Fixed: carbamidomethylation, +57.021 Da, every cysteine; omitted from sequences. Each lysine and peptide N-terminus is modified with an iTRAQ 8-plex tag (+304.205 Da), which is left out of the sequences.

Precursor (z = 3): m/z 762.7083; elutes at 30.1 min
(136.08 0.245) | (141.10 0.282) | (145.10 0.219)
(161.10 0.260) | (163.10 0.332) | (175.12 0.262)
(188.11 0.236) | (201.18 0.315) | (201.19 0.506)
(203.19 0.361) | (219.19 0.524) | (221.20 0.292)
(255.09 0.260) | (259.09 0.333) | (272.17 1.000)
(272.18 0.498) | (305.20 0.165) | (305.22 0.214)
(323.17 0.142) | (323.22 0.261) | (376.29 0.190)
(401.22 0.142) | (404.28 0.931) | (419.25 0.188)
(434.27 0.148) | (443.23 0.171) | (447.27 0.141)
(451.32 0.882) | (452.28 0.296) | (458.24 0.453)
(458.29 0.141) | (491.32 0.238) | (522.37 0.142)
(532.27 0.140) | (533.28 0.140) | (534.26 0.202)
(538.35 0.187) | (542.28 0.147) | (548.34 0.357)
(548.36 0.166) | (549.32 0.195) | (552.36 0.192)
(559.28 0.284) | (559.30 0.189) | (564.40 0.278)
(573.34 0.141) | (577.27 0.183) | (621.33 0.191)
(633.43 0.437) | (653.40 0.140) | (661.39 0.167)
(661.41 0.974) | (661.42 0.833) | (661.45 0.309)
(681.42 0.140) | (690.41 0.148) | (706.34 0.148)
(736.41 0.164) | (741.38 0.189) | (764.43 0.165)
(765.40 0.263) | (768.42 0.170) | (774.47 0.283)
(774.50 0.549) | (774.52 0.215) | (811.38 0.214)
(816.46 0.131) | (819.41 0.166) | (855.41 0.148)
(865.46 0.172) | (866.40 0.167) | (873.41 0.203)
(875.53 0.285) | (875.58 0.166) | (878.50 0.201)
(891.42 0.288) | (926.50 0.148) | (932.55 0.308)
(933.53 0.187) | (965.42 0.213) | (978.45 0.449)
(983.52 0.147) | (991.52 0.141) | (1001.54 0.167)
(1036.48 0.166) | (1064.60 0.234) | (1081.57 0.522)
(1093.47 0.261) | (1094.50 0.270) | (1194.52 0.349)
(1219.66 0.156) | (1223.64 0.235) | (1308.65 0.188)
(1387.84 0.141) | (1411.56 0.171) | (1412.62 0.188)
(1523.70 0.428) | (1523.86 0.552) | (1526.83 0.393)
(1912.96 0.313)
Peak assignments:
mz,ion
272.17,y2
404.28,b1
661.42,b4
774.50,b5
458.24,y4
978.45,y9
548.34,b3
1194.52,y11
932.55,b7
891.42,y8
559.28,y5
175.12,y1
491.32,b2
873.41,y8-H2O
376.29,a1
1411.56,y13
706.34,y6
401.22,y3
Sequences that fit:
* VSGLLTGCTDSQGFTGEPR (confident, 99%)
Modified residues: only the fixed ones | Formula: C89[13C]7H156N27[15N]O34S | Theoretical neutral mass: 2285.1265 Da | Precursor error: -10.2 ppm | Bonds covered: 16 of 18 | Residues whose order the peaks leave open: T9-D10, Q12-G13

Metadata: The analysed material came from Arachis hypogaea. Conditions of this sample: run type: fraction series; material: shell; extract: high-pH reversed-phase peptide fraction; itraq channels: mixed treatment conditions. enzyme=trypsin. Instrument | TripleTOF 5600.